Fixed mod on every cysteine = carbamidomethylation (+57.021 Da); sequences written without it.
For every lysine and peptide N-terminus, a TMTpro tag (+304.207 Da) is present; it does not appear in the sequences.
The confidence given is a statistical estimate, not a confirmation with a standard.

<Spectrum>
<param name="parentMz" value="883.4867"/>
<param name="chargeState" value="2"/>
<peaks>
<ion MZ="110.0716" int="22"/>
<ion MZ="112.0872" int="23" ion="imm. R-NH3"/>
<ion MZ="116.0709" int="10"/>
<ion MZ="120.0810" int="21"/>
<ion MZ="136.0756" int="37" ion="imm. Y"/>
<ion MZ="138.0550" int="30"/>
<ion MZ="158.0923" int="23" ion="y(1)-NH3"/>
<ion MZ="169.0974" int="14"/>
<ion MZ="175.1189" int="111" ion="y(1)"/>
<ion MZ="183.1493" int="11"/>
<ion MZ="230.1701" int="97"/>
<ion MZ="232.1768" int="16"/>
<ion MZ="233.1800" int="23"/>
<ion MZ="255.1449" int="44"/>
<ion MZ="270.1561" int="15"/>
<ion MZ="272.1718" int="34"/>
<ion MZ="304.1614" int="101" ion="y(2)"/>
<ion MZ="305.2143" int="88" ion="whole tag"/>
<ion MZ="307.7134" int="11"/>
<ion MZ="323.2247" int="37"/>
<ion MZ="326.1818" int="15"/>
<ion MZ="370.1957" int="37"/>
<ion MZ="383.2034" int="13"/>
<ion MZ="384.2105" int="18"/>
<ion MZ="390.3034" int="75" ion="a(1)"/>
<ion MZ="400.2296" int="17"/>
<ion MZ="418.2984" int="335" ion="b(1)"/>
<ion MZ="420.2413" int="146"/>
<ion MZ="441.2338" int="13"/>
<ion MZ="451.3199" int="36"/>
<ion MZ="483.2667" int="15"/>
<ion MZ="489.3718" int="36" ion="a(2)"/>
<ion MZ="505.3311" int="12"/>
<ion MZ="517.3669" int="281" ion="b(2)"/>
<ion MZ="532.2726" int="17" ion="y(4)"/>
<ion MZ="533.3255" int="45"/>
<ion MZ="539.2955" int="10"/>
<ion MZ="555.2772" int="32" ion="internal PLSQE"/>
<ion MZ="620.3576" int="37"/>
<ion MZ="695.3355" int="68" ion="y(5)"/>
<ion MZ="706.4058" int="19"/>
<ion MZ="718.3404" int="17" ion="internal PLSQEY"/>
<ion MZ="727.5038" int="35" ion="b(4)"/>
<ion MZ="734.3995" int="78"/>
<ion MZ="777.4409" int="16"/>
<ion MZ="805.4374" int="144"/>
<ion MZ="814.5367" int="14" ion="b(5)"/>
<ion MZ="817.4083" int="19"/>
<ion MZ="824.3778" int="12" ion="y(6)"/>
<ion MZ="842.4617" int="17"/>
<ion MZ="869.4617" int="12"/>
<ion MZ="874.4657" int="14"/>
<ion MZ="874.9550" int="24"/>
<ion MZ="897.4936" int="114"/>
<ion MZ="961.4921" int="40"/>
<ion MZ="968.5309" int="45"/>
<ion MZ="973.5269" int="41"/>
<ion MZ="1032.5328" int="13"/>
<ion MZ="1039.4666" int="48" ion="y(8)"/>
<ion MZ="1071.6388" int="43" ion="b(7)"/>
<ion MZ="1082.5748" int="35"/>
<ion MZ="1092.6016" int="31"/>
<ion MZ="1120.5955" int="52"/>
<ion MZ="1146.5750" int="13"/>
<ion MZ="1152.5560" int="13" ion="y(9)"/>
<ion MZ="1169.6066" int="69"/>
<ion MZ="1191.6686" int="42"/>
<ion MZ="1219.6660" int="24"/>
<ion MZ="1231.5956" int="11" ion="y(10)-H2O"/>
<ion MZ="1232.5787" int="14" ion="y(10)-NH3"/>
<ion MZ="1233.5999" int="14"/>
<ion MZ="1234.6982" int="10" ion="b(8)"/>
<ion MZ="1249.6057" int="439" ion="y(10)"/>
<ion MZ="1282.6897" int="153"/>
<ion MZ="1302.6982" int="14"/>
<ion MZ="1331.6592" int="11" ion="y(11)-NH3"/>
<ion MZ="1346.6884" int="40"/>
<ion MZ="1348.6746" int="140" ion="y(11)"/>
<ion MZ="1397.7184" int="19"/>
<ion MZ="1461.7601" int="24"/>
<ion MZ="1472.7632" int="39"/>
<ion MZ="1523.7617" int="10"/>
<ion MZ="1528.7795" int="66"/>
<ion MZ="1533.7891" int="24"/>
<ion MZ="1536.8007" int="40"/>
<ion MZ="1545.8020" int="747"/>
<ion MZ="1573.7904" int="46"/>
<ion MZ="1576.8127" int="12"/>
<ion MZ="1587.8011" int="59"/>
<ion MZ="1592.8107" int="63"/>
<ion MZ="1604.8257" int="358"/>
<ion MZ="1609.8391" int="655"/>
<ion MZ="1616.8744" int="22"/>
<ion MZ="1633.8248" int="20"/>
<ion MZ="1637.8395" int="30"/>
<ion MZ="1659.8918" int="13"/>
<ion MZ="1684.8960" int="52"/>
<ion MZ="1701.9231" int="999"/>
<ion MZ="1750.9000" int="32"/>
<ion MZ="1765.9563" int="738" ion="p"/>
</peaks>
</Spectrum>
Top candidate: LVPLSQEYVEER (99%)
Chemical formula: C73[13C]7H129N17[15N]2O25; Monoisotopic mass: 1764.9583 Da; Precursor error: +0.3 ppm; Intensity explained: 35%; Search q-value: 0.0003; From protein: Nuclear pore complex protein Nup93 (NUP93, A0A9F2WBL9); Position in protein: 719-730; Measured neutral mass: 1764.959 Da

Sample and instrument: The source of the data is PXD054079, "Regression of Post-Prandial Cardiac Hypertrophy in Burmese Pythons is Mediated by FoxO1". Sampled organism(s): Python bivittatus. Experimental condition: material: heart ventricle tissue; mixed: pooled feeding timepoints (TMT multiplex). The enzyme used for digestion was trypsin. MS used: Q Exactive HF-X. Fragments with a clear isotope pattern were recalculated as singly charged ions.